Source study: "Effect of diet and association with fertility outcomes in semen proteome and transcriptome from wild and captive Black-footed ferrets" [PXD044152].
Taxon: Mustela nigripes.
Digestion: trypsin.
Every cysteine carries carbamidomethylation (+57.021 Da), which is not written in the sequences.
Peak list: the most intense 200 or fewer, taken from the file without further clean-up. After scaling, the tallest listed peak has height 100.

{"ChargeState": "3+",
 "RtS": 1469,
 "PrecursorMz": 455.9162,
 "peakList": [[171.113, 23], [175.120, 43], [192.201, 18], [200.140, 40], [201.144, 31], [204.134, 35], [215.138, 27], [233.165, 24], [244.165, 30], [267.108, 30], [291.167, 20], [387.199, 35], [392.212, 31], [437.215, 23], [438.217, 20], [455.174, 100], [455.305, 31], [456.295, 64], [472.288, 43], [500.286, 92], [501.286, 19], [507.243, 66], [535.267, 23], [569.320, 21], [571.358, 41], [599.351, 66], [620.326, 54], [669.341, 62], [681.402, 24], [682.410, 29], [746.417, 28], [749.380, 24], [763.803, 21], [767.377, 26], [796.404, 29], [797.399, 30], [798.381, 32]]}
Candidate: RETIVFLDTSGK - 99%
Formula: C60H100N16O20; Matched intensity: 43%; Bond coverage: 8 of 11; Protein: Lipase member I isoform X1 (LIPI, A0A8U0SJR8); Location: 275-286; Precursor neutral mass: 1364.727 Da; Order not fixed by the main ion series: R1-T3, G11-K12
Assignments: 204.134 -> y2+, 215.138 -> internal-TI, 291.167 -> y3+, 387.199 -> b3+, 392.212 -> y4+, 472.288 -> a4+, 500.286 -> b4+, 501.286 -> b4+ iso1, 507.243 -> y5+, 571.358 -> a5+, 599.351 -> b5+, 620.326 -> y6+, 746.417 -> b6+, 749.380 -> y7-H2O+